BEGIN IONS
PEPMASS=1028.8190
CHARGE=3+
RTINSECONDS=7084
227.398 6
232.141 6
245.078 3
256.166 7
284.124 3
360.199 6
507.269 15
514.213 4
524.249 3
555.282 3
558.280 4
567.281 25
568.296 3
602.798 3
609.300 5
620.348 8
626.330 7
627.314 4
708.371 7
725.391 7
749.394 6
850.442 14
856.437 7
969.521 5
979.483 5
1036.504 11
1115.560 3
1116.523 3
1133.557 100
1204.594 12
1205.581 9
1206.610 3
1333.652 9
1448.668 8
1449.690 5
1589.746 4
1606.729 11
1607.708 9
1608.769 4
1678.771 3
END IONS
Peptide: ALAAGGNAVMLGSM(+15.99)FAGTDEAPGETEIFQGR
Certainty: almost certain
Alternative assignments: -
Modifications: oxidation on M14
Chemical formula: C131H206N36O46S2
Explained intensity: 85%
Protein: Inosine-5'-monophosphate dehydrogenase (guaB, A0A0H2ZNT2)
Protein positions: 355-385
Taxon: Streptococcus pneumoniae
Measured neutral mass: 3083.435 Da
Peaks accounted for: y2 at 232.14, internal-DE at 245.08, b3 at 256.17, internal-PGE at 284.12, y3 at 360.20, y4 at 507.27, internal-PGETE at 514.21, b7 at 555.28, y10-H2O++ at 558.28, y10++ at 567.28, y11++ at 602.80, b8-NH3 at 609.30, y5 at 620.35, b8 at 626.33, b9-NH3 at 708.37, b9 at 725.39, y6 at 749.39, y7 at 850.44, b10 at 856.44, b11 at 969.52, y8 at 979.48, y9 at 1036.50, y10-H2O at 1115.56, y10-NH3 at 1116.52, y10 at 1133.56, y11 at 1204.59, y12 at 1333.65, y13 at 1448.67, y15 at 1606.73

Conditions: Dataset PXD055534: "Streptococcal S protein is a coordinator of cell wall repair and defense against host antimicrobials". Sample from Streptococcus pneumoniae D39. Recorded for this sample: strain: D39; material: cell lysate; medium: C+Y medium; time: exponential phase (OD600 0.2); extract: GFP-Trap pull-down. Protein digestion was performed with trypsin. Data were collected on Orbitrap Exploris 480.